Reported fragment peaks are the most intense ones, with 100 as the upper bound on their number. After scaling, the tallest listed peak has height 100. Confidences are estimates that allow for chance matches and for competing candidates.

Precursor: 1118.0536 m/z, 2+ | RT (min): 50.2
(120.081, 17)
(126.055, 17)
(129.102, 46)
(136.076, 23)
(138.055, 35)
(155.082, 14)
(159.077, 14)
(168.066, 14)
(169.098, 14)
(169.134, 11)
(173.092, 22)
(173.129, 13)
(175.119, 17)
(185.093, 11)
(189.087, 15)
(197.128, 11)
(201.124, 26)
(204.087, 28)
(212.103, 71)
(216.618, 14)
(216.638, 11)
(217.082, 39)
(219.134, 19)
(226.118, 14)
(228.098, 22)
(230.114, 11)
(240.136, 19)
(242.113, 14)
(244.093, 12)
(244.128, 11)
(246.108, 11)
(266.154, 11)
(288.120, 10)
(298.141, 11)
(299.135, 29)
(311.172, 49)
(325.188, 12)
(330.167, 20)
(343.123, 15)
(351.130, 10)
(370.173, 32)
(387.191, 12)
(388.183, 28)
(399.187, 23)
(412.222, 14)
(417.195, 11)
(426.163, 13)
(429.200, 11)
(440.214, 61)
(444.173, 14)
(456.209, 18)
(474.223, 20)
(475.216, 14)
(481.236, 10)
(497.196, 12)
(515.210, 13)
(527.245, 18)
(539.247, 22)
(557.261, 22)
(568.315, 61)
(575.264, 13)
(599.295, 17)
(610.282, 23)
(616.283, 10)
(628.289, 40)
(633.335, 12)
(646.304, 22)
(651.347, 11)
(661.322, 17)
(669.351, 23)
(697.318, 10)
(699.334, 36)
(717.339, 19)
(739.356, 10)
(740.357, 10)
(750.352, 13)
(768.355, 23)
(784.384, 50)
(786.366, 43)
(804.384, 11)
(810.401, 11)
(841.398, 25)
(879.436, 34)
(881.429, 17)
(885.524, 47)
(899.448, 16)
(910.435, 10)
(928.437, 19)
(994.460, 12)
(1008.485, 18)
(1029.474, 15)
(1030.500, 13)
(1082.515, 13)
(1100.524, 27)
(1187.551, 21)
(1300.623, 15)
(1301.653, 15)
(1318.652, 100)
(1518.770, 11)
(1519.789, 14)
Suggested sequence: TDLSGTAASIPNVEKTDGSTASL
Confidence: 99%
PTMs: none
Molecular formula: C92H155N25O39
Precursor mass error: +0.6 ppm
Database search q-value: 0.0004
Order not fixed by the main ion series: T1-D2, P11-V13, K15-A21, S22-L23
What each peak is:
a2 189.087
y2-H2O 201.124
internal-GTA-H2O 212.103
b2 217.082
y2 219.134
internal-TAA-H2O 226.118
internal-SGT-H2O 228.098
internal-GTA 230.114
internal-TAA 244.128
internal-SGT 246.108
internal-PNV 311.172
internal-IPN 325.188
b3 330.167
b4-H2O 399.187
internal-SIPN 412.222
b4 417.195
internal-PNVE 440.214
b5-H2O 456.209
b5 474.223
b6-H2O 557.261
b6 575.264
b7-H2O 628.289
b7 646.304
b8-H2O 699.334
b8 717.339
b9-H2O 786.366
b9 804.384
y9 879.436
b10-H2O 899.448
y10 1008.485
y13-H2O 1300.623
y13 1318.652
y15 1518.770

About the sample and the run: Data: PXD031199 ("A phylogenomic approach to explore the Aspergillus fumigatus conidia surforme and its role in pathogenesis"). Sample details: material: conidial surface peptides (trypsin shaving); medium: potato dextrose agar. Peptides were produced with trypsin as the protease. Mass spectrometer: Q Exactive HF.